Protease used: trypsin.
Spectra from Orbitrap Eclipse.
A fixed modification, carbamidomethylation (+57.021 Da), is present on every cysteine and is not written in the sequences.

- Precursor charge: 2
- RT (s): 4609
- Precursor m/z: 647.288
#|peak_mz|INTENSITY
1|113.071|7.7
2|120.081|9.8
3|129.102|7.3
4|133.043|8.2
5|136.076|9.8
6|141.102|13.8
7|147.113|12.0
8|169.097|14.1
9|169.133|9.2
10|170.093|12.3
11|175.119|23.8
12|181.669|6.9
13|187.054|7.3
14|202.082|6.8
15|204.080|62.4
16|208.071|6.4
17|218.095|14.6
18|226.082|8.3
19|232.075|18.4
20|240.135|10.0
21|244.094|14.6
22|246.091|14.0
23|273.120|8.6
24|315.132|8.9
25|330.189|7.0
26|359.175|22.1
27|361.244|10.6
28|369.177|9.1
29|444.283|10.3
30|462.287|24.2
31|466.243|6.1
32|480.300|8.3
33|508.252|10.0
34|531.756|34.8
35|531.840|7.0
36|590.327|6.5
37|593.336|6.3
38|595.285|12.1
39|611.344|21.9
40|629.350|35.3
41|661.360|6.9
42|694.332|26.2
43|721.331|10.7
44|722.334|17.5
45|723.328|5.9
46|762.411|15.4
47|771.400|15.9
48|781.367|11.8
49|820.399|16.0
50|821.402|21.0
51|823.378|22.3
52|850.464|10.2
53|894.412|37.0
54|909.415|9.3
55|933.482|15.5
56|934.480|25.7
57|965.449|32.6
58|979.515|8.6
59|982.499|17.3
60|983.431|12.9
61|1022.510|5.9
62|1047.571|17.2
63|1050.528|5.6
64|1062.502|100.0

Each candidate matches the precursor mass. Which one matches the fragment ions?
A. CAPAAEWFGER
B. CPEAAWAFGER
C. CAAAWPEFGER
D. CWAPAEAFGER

CAPAAEWFGER, choice A. Counting the matched b and y ions gives 9 for A, 2 for B, 5 for C and 2 for D.

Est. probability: 0.99
Fragment matches: 120.08: imm(F), 133.04: a1, 175.12: y1, 204.08: a2, 232.08: b2, 240.14: int(APA), 369.18: int(PAAE), 508.25: y4, 531.76: y9^2, 694.33: y5, 823.38: y6, 894.41: y7, 965.45: y8, 1062.50: y9
Likely interfering peptide: NMLLVSECVAR (2+), giving 246.09: b2, 359.18: b3, 721.33: y6, 820.40: y7, 933.48: y8